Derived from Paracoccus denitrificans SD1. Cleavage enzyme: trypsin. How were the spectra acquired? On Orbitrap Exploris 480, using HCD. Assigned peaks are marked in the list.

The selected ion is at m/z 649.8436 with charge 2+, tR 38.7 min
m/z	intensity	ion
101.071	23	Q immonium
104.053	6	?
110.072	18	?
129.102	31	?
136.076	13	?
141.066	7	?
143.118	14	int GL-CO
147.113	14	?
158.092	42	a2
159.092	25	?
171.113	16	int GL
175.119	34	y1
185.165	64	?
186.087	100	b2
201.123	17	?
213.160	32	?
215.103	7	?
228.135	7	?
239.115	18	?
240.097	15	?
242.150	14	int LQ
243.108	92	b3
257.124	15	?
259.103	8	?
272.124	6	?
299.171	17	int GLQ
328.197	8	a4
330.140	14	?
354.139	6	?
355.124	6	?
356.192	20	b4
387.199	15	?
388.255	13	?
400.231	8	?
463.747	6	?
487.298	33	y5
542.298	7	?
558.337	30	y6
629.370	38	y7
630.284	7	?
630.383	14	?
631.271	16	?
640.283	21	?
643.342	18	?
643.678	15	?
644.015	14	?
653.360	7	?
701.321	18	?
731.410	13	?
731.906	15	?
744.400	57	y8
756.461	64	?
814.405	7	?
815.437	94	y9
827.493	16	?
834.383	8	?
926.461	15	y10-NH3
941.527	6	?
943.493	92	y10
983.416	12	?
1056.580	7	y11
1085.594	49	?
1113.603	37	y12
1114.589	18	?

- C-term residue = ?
  Arginine [R].

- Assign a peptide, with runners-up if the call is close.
  NAGLQADAAGALAR
Conf.: 0.99
Looks chimeric with: VLSGNAPTAVQLK, 2+, precursor 649.38. Ions: y1 147.11, b2 213.16, y3 388.26, y7 756.46, y8 827.49, y11 1085.59